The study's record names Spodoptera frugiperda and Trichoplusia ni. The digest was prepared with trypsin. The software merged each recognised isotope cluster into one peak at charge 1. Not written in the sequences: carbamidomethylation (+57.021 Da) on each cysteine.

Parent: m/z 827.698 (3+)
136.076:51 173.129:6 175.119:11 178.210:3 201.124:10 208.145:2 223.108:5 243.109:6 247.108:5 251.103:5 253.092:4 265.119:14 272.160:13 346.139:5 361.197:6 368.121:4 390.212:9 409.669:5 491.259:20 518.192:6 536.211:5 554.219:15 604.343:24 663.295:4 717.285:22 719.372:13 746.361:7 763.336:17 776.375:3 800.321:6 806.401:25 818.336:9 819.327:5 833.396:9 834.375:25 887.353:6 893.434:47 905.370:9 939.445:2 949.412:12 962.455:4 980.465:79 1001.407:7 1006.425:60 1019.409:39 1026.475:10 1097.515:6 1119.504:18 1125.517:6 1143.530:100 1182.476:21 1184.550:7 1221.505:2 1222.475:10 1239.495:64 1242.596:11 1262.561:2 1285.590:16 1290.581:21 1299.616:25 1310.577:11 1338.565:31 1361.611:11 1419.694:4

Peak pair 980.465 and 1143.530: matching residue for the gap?
The peaks are 163.065 apart, matching tyrosine (Y) with residue mass 163.063.

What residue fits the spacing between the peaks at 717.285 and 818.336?
For a gap of 101.051, the match is threonine (T), with residue mass 101.048.

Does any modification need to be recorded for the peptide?
Yes, it carries deamidation on N3.

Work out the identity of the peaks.
175.119 (y1 +R), 390.212 (y3 +SQ), 491.259 (y4 +T), 604.343 (y5 +I), 719.372 (y6 +D), 806.401 (y7 +S), 893.434 (y8 +S), 980.465 (y9 +S), 1143.530 (y10 +Y), 1242.596 (y11 +V), 1299.616 (y12 +G), 253.092 (b2 +HD), 368.121 (b3 +N[+0.9840]), 554.219 (b5 +SV), 717.285 (b6 +Y), 818.336 (b7 +T), 409.669 (b7 2+), 905.370 (b8 +S), 1019.409 (b9 +N), 1182.476 (b10 +Y), 1239.495 (b11 +G), 1338.565 (b12 +V), 962.455 (y9-H2O), 1125.517 (y10-H2O), 536.211 (b5-H2O), 800.321 (b7-H2O), 887.353 (b8-H2O), 1001.407 (b9-H2O), 1222.475 (b11-NH3), 1310.577 (a12), 223.108 (internal YS-CO), 247.108 (internal YT-H2O), 251.103 (internal YS), 265.119 (internal YT), 136.076 (immonium Y)

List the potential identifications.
{"HDN[+0.9840]SVYTSNYGVYSSSDITSQR": "98%"}

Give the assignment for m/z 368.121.
The ion observed at m/z 368.121 is b3. It represents the first 3 residues (HDN), charge 1+.

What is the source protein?
Protein lingerer-like (LOC113503108, A0A7E5WKS7, Trichoplusia ni), residues 312 to 333.

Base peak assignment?
m/z 1143.530 = y10; the last 10 residues (YSSSDITSQR), charge 1+.